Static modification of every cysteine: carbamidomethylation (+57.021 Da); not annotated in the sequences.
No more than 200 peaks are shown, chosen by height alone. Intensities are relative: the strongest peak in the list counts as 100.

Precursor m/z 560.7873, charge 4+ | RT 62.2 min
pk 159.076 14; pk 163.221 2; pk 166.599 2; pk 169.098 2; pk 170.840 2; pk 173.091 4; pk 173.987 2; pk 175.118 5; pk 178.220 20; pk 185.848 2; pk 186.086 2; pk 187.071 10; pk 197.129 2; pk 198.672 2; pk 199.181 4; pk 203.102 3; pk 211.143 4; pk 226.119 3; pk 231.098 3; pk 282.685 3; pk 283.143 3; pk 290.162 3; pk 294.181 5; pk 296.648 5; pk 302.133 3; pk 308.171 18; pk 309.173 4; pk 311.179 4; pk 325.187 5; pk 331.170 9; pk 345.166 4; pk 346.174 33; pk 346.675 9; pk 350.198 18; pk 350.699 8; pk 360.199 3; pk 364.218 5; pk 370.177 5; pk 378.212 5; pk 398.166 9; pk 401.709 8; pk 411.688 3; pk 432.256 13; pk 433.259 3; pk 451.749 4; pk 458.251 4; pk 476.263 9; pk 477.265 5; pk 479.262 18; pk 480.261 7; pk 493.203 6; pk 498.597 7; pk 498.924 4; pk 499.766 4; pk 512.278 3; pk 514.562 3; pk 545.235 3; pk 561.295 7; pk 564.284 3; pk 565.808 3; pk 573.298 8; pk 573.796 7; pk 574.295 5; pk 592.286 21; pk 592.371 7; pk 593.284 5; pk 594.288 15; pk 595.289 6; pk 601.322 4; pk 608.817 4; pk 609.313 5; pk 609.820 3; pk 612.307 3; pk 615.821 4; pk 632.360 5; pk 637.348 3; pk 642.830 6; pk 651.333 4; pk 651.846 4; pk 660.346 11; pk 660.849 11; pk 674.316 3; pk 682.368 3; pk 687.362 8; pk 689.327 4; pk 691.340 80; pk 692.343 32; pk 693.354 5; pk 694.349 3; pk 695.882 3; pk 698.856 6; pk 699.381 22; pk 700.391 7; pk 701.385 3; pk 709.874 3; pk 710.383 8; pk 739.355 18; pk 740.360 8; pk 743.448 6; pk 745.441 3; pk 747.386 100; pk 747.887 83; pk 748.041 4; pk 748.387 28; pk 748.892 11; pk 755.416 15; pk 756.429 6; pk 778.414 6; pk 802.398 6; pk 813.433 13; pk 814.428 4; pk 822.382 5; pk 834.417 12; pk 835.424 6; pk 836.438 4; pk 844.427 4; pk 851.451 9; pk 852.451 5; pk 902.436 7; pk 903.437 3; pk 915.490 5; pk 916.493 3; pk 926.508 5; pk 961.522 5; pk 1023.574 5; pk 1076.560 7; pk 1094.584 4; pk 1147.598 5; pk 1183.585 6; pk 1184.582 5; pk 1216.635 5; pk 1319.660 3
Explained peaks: 294.181 y2 +FK, 479.262 y4 +GQ, 594.288 y5 +D, 691.340 y6 +P, 346.174 y6 2+, 822.382 y7 +M, 411.688 y7 2+, 308.171 b3 +IGH, 476.263 b5 +PA, 687.362 b7 +PN, 834.417 b8 +F, 1076.560 b9 +K[+114.0429], 1147.598 b10 +A, 1319.660 b12 +TA, 660.346 b12 2+, 709.874 b13 2+ +V, 674.316 y6-NH3, 290.162 b3-H2O, 458.251 b5-H2O, 615.821 b11-H2O 2+, 651.333 b12-H2O 2+, 398.166 PDGQ internal, 545.235 PDGQF internal, 309.173 b3 isotope, 346.675 y6 2+ isotope, 477.265 b5 isotope, 480.261 y4 isotope, 595.289 y5 isotope, 660.849 b12 2+ isotope, 692.343 y6 isotope, 835.424 b8 isotope
Best candidate: IGHPAPNFK[+114.0429]ATAVMPDGQFK
Chance of being right: 0.99
Monoisotopic mass: 2239.1208 Da
Mass error: -0.3 ppm
Backbone bonds with an ion: 12 of 19
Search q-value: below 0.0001
From protein: Peroxiredoxin-1 (PRDX1, Q06830)
Location: 8-27
Species: Homo sapiens
Neutral mass: 2239.120 Da

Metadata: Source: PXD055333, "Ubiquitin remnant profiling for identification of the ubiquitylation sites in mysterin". The biological material was derived from Homo sapiens. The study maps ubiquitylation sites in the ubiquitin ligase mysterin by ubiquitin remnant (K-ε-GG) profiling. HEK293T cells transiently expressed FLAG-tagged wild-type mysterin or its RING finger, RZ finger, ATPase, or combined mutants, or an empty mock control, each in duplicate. Recorded for this sample: strain: HEK293T; material: cells; genotype: mysterin RING finger and ATPase mutant (H4014N/K2426A/K2775A) overexpression; extract: K-ε-GG ubiquitin remnant peptide enrichment. Proteins were digested with trypsin. Instrument: Orbitrap Fusion Lumos, HCD.